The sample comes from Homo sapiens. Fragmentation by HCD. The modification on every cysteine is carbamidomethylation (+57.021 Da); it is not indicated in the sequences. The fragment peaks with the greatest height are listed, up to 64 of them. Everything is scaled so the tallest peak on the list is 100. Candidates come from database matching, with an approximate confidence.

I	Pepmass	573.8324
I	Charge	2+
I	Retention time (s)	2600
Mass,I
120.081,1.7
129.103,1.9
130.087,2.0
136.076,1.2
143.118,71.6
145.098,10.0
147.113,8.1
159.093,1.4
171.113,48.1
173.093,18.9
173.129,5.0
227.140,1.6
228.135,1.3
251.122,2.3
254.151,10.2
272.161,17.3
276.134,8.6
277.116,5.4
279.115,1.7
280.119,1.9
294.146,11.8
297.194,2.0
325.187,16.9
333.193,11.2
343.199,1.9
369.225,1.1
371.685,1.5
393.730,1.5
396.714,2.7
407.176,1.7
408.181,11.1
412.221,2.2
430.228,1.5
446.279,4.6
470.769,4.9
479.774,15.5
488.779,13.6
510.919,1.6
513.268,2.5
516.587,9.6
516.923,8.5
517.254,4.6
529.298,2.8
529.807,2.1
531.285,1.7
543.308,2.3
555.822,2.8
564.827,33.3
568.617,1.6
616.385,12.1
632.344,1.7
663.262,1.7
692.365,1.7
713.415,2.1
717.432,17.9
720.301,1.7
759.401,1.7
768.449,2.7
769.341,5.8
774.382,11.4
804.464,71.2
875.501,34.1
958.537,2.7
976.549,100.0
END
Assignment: AVTASTGLLWK
Confidence in the match: high
Alternatives: n/a
Elemental formula: C53H87N13O15
Theoretical neutral mass: 1145.6445 Da
Precursor error: +5.0 ppm
Intensity explained: 80%
Bond coverage: 8 of 10
Source protein: Calcium uptake protein 1, mitochondrial (MICU1, Q9BPX6)
Protein positions: 43-53
Species: Homo sapiens
Neutral mass: 1145.650 Da
Order not fixed by the main ion series: A1-V2, G7-L8
Ion assignments:
- y1-H2O, 129.103
- y1-NH3, 130.087
- a2, 143.118
- internal TA-CO, 145.098
- y1, 147.113
- imm W, 159.093
- b2, 171.113
- internal TA, 173.093
- b3-H2O, 254.151
- b3, 272.161
- b4-H2O, 325.187
- y2, 333.193
- b4, 343.199
- y7-H2O 2+, 393.730
- b5-H2O, 412.221
- b5, 430.228
- y3, 446.279
- y9-H2O 2+, 479.774
- y9 2+, 488.779
- b6-H2O, 513.268
- prec-H2O 2+, 564.827
- y5, 616.385
- y6, 717.432
- y7, 804.464
- y8, 875.501
- y9-H2O, 958.537
- y9, 976.549